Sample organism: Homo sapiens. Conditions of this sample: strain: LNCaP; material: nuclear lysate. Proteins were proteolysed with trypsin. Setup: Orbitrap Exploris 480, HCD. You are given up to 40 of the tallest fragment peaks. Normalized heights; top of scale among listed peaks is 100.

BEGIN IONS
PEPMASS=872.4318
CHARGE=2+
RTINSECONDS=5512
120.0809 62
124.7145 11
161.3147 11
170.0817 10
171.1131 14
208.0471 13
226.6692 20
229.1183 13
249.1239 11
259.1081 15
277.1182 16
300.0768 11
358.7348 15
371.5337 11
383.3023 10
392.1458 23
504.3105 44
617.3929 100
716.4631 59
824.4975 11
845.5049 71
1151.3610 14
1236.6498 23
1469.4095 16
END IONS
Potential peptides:
* (+304.21)-QALVEFEDVLGAC(+45.99) | 75%
Precursor neutral mass: 1742.849 Da
Fragment assignments:
  120.08 imm. F
  171.11 internal-LG
  229.12 internal-VE
  249.12 internal-EF-CO
  259.11 internal-EF-H2O
  277.12 internal-EF
  392.15 internal-FED
  504.31 b2
  617.39 b3
  716.46 b4
  845.50 b5
  1236.65 b8